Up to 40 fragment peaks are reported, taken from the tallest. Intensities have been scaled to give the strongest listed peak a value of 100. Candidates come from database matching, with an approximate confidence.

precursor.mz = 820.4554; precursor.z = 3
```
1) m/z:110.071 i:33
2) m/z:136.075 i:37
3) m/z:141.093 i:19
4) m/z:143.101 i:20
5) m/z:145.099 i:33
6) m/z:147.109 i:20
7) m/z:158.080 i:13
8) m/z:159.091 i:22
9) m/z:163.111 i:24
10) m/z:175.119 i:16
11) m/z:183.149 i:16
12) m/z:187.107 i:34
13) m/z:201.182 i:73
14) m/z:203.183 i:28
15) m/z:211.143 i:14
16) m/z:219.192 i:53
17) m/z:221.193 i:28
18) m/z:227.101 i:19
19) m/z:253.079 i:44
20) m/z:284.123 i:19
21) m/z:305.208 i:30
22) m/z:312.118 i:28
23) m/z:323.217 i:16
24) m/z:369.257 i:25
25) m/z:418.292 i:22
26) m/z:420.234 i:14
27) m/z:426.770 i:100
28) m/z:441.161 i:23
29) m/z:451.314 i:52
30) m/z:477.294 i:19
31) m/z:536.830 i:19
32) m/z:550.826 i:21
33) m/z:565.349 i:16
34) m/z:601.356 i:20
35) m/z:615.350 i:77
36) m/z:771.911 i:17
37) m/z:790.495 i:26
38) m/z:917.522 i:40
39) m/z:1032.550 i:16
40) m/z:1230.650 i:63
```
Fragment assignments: 917.52 y9, 1032.55 y10 +D, 1230.65 y12 +PT, 369.26 b1++ +[+304.2054]-K[+304.2054], 426.77 b2++ +D, 477.29 b3++ +T, 550.83 b4++ +F, 615.35 b5++ +E, 771.91 b8++ +PTD, 305.21 whole tag
Best candidate: [+304.2054]-K[+304.2054]DTFEPTDASGRPLFGL (0.85)
Mods: an iTRAQ 8-plex tag on the N-terminus and an iTRAQ 8-plex tag on K1 | Monoisotopic mass: 2458.3317 Da | Bond coverage: 7 of 16 | Protein: Smoothelin domain-containing protein (C7M84_000069, A0A3R7PSG3) | Organism: Penaeus vannamei | Peptide ends: one end was not made by the enzyme | Residues whose order the peaks leave open: P6-T7, A9-L17

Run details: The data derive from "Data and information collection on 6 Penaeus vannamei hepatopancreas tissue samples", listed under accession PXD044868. The sample originates from Penaeus vannamei. Sample details: material: hepatopancreas; treatment: white spot syndrome virus infection; time: 12 h post infection. Protease: trypsin. Instrument of acquisition: Q Exactive HF.